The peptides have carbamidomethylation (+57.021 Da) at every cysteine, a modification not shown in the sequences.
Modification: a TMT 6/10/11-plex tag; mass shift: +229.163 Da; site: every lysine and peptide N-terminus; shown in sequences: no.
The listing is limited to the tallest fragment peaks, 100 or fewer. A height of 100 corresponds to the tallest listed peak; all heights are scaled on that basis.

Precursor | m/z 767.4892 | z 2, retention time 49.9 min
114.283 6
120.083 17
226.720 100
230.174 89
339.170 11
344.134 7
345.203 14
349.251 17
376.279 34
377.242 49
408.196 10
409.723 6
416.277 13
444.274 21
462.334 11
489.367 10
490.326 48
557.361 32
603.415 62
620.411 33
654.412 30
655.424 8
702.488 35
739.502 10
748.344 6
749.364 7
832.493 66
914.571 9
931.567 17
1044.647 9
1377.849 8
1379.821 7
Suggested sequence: FLVIPDMLK, weak, 50%; alternatively FLIVPDMLK, weak, 45%
Assignments for the leading candidate:
tag ion	230.174
y(5)	832.493
b(1)	377.242
b(2)	490.326
b(4)	702.488
y(1)	376.279
y(3)	620.411
a(1)	349.251
immonium F	120.083
a(2)	462.334
y(2)	489.367
y(7)	1044.647
b(6)	914.571
int PDM	344.134

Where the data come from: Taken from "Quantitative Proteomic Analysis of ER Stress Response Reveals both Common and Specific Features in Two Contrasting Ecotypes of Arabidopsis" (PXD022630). The sample under study is from Arabidopsis thaliana. Enzymatic digestion was performed using trypsin. Instrument and fragmentation method: Q Exactive, HCD.